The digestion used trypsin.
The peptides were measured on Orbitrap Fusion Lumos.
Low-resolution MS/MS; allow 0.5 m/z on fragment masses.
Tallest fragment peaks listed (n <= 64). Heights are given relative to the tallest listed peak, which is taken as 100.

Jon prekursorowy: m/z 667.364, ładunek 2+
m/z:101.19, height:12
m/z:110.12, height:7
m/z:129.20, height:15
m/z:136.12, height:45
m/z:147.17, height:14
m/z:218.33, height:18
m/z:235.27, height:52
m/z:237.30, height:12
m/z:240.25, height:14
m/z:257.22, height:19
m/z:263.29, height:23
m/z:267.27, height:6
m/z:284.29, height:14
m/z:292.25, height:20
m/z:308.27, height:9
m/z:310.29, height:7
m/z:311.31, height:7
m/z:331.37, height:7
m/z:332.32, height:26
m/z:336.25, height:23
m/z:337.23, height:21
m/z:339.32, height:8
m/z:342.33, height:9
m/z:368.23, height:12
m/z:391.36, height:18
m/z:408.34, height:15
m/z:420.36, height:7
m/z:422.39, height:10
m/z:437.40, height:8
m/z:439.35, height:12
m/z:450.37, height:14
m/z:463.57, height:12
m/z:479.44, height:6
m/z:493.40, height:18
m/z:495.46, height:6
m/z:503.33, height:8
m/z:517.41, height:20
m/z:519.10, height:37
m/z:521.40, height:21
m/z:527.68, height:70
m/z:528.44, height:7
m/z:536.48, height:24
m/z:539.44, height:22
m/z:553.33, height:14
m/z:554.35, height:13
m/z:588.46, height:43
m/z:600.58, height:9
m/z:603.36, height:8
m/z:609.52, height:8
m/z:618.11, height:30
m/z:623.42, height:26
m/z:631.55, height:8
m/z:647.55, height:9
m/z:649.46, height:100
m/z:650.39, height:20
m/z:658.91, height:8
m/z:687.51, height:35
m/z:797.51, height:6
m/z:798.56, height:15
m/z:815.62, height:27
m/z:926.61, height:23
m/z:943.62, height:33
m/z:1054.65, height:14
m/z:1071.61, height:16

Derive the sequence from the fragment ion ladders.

For the precursor at m/z 667.364 in charge state 2+, the neutral mass is 1332.713 Da.

Starting from water plus a proton (19.018), the y series reads from the C-terminus:
y1 147.17: +128.15 = K/Q
y2 218.33: +71.16 = A
y3 332.32: +113.99 = N
y4 517.41: +185.09 = K(+57.02)
y5 588.46: +71.05 = A
y6 687.51: +99.05 = V
y7 815.62: +128.11 = K/Q
y8 943.62: +128.00 = K/Q
y9 1071.61: +127.99 = K/Q
Delta mass, final y ion to intact peptide (MH+): 262.11 = a gap that fits D + F, or D + M(+15.99), or M + M, or V + Y (order open)

b series (read from the N-terminus; start 1.007, a proton):
b2 263.29: +262.28 = a gap that fits D + F, or D + M(+15.99), or M + M, or V + Y (order open)
b3 391.36: +128.07 = K/Q
b5 647.55: +256.19 = a gap consistent with K/Q + K/Q

Together the steps give [gap 262.28](K/Q)(K/Q)(K/Q)VAK(cam)NA(K/Q), with each open stretch written as its mass.

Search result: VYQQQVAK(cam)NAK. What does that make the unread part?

The gap of 262.28 is VY, calculated 262.132.
Its calculated mass is 1332.715 Da, and the precursor gives 1332.713.

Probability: 90%
Ions assigned: {"y1-18": 129.20, "immonium Y": 136.12, "y1": 147.17, "y2": 218.33, "a2": 235.27, "b2": 263.29, "y3": 332.32, "b3": 391.36, "y7(2+)": 408.34, "y4": 517.41, "y9(2+)": 536.48, "y5": 588.46, "y10(2+)": 618.11, "b5": 647.55, "y6": 687.51, "y7-18": 797.51, "y7-17": 798.56, "y7": 815.62, "y8-17": 926.61, "y8": 943.62, "y9-17": 1054.65, "y9": 1071.61}